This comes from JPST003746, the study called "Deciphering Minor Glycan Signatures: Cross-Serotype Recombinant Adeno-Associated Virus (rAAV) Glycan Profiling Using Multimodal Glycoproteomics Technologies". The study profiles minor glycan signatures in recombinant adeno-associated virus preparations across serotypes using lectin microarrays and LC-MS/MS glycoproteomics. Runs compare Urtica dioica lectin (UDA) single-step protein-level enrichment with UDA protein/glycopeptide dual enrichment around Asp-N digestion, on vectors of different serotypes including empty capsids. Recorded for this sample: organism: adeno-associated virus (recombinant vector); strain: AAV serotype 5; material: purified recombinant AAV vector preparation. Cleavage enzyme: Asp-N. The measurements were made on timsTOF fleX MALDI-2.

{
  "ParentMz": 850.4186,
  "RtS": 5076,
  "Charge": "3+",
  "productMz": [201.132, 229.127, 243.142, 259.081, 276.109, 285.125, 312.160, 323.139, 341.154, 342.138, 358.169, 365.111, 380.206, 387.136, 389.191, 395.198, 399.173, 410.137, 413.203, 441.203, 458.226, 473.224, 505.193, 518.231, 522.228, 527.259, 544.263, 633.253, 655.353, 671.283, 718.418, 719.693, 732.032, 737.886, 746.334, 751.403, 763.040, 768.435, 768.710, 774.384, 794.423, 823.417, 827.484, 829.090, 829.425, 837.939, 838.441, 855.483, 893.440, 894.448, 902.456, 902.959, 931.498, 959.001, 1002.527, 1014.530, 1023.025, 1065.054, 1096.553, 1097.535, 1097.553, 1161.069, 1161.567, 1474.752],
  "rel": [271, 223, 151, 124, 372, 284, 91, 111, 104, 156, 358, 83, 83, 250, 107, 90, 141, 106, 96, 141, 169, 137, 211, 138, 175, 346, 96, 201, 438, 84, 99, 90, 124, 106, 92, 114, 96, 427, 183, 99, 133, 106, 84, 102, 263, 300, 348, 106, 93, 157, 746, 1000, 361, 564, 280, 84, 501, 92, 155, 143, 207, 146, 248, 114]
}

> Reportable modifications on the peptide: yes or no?
Yes (oxidation on M4).

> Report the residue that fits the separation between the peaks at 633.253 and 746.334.
The interval measures 113.081 and matches leucine or isoleucine (L/I), residue mass 113.084.

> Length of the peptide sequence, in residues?
21 residues in total.

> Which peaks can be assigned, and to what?
285.125: y2 +HE, 527.259: y4 +KN, 655.353: y5 +K, 768.435: y6 +L, 931.498: y7 +Y, 1002.527: y8 +A, 1474.752: y12, 737.886: y12++, 794.423: y13++ +L, 837.939: y14++ +S, 902.456: y15++ +E, 959.001: y16++ +I, 1023.025: y17++ +Q, 1096.553: y18++ +M(ox), 1161.069: y19++ +E, 774.384: y19+++, 505.193: b4, 633.253: b5 +Q, 746.334: b6 +I, 751.403: y6-NH3, 829.425: y14-NH3++, 893.440: y15-H2O++, 1014.530: y17-NH3++, 829.090: precursor-CH4SO+++, 380.206: internal KNH, 458.226: internal QIES, 473.224: internal LTEE, 518.231: internal LEM(ox)Q, 838.441: y14++ iso1, 902.959: y15++ iso1, 1161.567: y19++ iso1

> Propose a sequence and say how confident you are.
DLEM(ox)QIESLTEELAYLKKNHE
Conf.: near certain